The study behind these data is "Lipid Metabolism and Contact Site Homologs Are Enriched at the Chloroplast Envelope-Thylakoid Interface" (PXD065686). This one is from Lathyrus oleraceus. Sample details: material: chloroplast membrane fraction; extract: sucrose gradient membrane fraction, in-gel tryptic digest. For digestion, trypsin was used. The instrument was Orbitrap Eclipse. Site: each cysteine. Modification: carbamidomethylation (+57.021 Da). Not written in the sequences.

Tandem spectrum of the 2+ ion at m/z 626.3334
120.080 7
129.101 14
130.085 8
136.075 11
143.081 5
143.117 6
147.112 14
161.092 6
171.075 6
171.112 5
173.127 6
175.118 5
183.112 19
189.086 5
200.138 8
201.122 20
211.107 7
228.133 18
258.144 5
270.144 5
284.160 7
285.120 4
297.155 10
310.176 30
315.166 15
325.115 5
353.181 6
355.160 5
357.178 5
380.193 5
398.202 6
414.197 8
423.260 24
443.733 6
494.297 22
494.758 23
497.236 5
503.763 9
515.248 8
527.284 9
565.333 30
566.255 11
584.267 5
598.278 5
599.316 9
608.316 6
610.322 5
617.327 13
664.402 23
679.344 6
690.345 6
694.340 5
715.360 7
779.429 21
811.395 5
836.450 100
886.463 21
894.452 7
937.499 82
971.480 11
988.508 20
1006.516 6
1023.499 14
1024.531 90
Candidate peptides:
1. GGLSTGDVAALYK: 0.99
Mods: none
Elemental formula: C55H90N14O19
Precursor mass error: +1.3 ppm
Share of listed intensity explained: 72%
Bond coverage: 10 of 12
Protein match: Voltage-dependent anion-selective channel protein 2 (KIW84_025012, A0A9D4YH14)
Position in protein: 81-93
Protein's organism: Pisum sativum
Annotated peaks:
y1-H2O+	129.10
y1-NH3+	130.09
immonium Y	136.08
internal AA	143.08
internal GL-CO	143.12
y1+	147.11
internal ST-CO	161.09
internal ST-H2O	171.08
internal GL	171.11
internal LS-CO	173.13
internal LS-H2O	183.11
internal ST	189.09
a3+	200.14
internal LS	201.12
b3+	228.13
internal GLS	258.14
b4-H2O+	297.16
y2+	310.18
b4+	315.17
internal DVAA	357.18
b5-H2O+	398.20
y3+	423.26
y4+	494.30
y10-H2O++	503.76
y5+	565.33
precursor-H2O++	617.33
y6+	664.40
y7+	779.43
b10-H2O+	811.40
y8+	836.45
y9+	937.50
y10-H2O+	1006.52
y10+	1024.53